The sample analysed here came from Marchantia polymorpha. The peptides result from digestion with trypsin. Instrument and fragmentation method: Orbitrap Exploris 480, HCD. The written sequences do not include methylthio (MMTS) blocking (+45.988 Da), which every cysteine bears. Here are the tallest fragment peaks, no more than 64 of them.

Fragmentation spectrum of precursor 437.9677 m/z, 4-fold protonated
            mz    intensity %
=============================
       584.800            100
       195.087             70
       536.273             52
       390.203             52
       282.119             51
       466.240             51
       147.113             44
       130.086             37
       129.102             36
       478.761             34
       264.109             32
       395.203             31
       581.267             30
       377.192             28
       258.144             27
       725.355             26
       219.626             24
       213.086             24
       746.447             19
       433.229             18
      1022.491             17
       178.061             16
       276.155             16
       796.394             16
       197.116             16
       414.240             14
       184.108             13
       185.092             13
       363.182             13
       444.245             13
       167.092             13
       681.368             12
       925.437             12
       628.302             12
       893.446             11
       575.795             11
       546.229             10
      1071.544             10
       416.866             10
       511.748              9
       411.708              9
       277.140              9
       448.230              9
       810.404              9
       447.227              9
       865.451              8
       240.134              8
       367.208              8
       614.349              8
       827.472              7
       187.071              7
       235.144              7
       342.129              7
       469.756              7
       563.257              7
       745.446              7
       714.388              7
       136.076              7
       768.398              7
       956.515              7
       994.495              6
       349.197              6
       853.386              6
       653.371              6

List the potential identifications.
GHSLADPDELRNPAEK - very high

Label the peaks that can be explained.
129.102: y1-H2O
130.086: y1-NH3
147.113: y1
167.092: a2
185.092: int(DP-CO)
187.071: int(AD)
195.087: b2
213.086: int(DP)
258.144: y2-H2O
264.109: b3-H2O
276.155: y2
282.119: b3
342.129: int(PDE)
367.208: a4
377.192: b4-H2O
390.203: y10³⁺
395.203: b4
414.240: y7²⁺
444.245: y4
448.230: b5-H2O
466.240: b5
469.756: y8-H2O²⁺
478.761: y8²⁺
536.273: y9²⁺
563.257: b6-H2O
575.795: y10-H2O²⁺
581.267: b6
584.800: y10²⁺
714.388: y6
725.355: int(PDELRN)
827.472: y7
956.515: y8
1071.544: y9